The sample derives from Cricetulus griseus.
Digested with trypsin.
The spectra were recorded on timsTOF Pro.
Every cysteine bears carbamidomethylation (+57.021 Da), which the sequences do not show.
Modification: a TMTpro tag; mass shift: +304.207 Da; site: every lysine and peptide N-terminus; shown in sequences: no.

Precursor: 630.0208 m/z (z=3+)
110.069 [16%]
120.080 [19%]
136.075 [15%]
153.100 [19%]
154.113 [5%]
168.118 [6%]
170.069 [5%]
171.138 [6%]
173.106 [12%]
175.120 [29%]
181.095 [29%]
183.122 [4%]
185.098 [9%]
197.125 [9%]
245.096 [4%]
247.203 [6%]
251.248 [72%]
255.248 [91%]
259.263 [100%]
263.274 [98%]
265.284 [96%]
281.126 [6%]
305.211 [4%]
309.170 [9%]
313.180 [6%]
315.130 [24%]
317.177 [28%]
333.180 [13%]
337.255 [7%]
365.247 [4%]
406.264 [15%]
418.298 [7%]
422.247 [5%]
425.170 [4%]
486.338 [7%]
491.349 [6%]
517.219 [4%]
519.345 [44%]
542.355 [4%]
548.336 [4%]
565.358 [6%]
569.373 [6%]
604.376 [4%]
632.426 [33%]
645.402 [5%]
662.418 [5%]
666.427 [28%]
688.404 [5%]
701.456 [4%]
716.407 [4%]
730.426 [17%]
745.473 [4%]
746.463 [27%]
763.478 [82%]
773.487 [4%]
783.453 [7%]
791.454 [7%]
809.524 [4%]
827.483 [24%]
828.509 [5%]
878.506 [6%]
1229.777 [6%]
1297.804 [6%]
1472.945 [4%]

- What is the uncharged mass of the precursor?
  Evaluating 3 × (m/z − 1.00728) gives 1887.041 Da.

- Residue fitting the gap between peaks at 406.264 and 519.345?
  The spacing of 113.081 matches leucine or isoleucine (L/I), whose residue mass is 113.084.

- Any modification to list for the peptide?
  Yes, the peptide bears oxidation on M10.

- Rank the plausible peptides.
  TLINAEDPPM(ox)IVVR (confident)

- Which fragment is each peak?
  * 175.120 = y(1)
* 486.338 = y(4)
* 730.426 = y(6)
* 827.483 = y(7)
* 406.264 = b(1)
* 519.345 = b(2)
* 632.426 = b(3)
* 746.463 = b(4)
* 569.373 = y(5)-CH4SO
* 666.427 = y(6)-CH4SO
* 763.478 = y(7)-CH4SO
* 878.506 = y(8)-CH4SO
* 491.349 = a(2)
* 305.211 = tag ion

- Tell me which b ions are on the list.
  b1, b2, b3 and b4.